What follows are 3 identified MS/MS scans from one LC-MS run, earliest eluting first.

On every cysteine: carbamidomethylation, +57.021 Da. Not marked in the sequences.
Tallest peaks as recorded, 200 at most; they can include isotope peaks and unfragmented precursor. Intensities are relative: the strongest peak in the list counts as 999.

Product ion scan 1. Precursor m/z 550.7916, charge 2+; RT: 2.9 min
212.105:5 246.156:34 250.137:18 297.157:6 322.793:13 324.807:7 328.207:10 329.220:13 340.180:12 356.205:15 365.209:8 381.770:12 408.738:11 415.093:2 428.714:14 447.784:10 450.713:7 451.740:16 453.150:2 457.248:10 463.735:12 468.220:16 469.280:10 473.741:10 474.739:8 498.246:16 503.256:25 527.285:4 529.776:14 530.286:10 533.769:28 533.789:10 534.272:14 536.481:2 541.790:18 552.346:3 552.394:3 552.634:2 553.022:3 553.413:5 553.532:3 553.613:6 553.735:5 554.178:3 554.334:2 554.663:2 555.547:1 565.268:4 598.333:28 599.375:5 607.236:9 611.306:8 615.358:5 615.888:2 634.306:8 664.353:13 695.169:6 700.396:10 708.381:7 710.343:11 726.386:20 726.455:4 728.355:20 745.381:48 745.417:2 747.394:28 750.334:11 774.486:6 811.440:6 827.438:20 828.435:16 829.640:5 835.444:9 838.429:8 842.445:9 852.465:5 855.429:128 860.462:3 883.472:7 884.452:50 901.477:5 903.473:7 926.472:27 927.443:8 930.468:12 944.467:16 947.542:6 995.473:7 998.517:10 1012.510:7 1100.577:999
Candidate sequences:
- AAAVREQEAR, high, 90%
Interpreted peaks:
ion	m/z
parent	1100.577
b8	855.429
y2	246.156
b6	598.333
b9	926.472
y4	503.256
b7	726.386
a8	827.438
parent-H2O 2+	541.790
a8 M+1	828.435
b9 2+	463.735
b5	469.280
b7-H2O	708.381
y9-NH3	1012.510

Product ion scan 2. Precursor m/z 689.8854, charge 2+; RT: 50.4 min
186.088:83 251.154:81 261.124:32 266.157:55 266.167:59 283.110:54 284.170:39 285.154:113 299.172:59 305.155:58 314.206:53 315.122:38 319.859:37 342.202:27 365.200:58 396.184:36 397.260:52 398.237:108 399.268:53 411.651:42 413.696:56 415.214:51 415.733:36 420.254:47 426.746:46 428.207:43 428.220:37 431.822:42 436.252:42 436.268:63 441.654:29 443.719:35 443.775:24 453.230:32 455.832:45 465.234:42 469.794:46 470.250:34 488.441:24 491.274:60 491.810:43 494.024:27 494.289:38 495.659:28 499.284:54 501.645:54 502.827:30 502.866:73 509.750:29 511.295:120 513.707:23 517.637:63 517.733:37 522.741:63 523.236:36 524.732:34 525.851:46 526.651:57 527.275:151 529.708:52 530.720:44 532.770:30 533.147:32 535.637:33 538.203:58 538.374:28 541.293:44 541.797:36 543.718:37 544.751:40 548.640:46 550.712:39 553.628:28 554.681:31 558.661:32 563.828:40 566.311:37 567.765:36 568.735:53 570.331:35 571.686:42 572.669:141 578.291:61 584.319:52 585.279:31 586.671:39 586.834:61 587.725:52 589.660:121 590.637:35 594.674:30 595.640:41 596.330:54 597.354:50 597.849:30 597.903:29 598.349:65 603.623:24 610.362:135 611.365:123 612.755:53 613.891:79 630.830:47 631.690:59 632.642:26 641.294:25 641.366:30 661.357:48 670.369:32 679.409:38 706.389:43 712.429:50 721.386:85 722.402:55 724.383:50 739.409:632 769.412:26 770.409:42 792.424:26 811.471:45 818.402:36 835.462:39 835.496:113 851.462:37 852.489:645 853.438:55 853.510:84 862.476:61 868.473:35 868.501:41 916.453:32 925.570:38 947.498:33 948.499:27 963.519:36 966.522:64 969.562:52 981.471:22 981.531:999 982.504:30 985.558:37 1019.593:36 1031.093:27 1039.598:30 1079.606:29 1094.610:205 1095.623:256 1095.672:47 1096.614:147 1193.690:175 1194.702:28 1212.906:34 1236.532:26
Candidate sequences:
- GQVLELEVNLHK, very high, 99%
Interpreted peaks:
ion	m/z
y8	981.531
y7	852.489
y6	739.409
b10	1095.623
y9	1094.610
y10	1193.690
b5	527.275
y5	610.362
y4	511.295
b3	285.154
b4	398.237
y6-H2O	721.386
b2	186.088
y8 2+	491.274
a5	499.284
y3	397.260
y10 2+	597.354
y7 2+	426.746
y2	284.170
y7-NH3	835.462
b8-NH3	851.462
y8-H2O	963.519
b8	868.473
b9	982.504
y10 M+1	1194.702
internal-VLE	342.202
b7	769.412

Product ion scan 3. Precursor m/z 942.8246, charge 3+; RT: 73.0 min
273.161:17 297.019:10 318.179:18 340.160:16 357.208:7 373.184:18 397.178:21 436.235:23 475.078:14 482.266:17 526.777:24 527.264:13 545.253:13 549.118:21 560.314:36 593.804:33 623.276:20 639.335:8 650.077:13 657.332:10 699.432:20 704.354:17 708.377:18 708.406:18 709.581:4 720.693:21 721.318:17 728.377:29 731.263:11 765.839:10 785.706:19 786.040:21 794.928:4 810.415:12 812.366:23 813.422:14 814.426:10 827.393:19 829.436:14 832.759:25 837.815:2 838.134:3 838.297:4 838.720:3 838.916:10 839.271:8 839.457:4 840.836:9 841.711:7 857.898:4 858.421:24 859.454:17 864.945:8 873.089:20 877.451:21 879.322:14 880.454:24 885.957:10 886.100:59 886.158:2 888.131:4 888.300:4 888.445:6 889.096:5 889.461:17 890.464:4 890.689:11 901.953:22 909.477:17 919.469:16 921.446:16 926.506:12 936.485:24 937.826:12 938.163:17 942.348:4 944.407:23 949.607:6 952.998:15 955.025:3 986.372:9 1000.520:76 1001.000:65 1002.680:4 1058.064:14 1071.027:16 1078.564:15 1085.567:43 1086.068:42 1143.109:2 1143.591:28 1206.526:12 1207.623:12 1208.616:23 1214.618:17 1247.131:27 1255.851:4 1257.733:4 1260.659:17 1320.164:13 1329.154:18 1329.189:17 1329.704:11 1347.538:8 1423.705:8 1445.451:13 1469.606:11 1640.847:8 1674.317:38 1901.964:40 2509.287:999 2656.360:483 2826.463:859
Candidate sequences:
- AVFPQNGLVVSSVDVQSVEPVDQRTR, high, 90%
Interpreted peaks:
ion	m/z
y23	2509.287
parent	2826.463
y24	2656.360
y8	1000.520
y20 2+	1085.567
y20 2+ M+1	1086.068
y10 2+	593.804
y7 2+	436.235
internal-PQNG	397.178
internal-FPQ	373.184
b3	318.179
b9-NH3	909.477
internal-PQN	340.160
y24-NH3 2+	1320.164
b8-NH3	810.415
b9	926.506
b6	657.332
b16	1640.847

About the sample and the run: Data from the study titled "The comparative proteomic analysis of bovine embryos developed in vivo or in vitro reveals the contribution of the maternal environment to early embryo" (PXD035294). Origin (species): Bos taurus. The sample: material: pool of 4 embryos; time: blastocyst. The proteins had been digested by trypsin. MS/MS acquired on timsTOF.